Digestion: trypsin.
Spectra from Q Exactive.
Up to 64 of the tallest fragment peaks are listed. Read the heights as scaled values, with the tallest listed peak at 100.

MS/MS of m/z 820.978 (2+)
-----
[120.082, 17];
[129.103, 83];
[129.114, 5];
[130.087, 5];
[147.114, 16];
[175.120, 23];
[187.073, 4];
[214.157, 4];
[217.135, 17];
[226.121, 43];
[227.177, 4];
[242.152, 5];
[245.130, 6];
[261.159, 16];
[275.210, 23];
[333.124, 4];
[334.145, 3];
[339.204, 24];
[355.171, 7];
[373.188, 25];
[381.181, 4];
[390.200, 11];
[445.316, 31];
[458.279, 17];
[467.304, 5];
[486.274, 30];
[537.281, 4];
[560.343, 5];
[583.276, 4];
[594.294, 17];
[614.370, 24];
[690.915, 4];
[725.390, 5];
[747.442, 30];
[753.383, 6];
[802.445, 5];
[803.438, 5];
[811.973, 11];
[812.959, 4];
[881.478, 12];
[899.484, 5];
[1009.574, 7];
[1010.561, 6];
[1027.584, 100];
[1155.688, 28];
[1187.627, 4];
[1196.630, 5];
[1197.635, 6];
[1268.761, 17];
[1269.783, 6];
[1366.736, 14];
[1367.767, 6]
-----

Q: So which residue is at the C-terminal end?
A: Lysine, symbol K.

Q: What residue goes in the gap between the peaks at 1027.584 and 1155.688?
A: Taking the difference yields 128.104, in agreement with lysine (K), residue mass 128.095.

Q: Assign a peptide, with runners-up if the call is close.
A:
#1 FPQLKPQEIDGIKK - confident, 99%

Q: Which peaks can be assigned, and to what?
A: 120.082: immonium F | 129.103: y1-H2O | 130.087: y1-NH3 | 147.114: y1 | 214.157: internal QL-CO | 217.135: a2 | 226.121: internal PQ | 242.152: internal QL | 245.130: b2 | 275.210: y2 | 339.204: internal PQL | 373.188: b3 | 445.316: y4 | 458.279: a4 | 467.304: internal PQLK | 486.274: b4 | 560.343: y5 | 583.276: internal PQEID | 614.370: b5 | 747.442: y13 2+ | 811.973: parent-H2O 2+ | 1009.574: y9-H2O | 1010.561: y9-NH3 | 1027.584: y9 | 1155.688: y10 | 1196.630: b10 | 1197.635: b10 iso1 | 1268.761: y11 | 1366.736: b12

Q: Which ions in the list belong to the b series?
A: b2, b3, b4, b5, b10 and b12.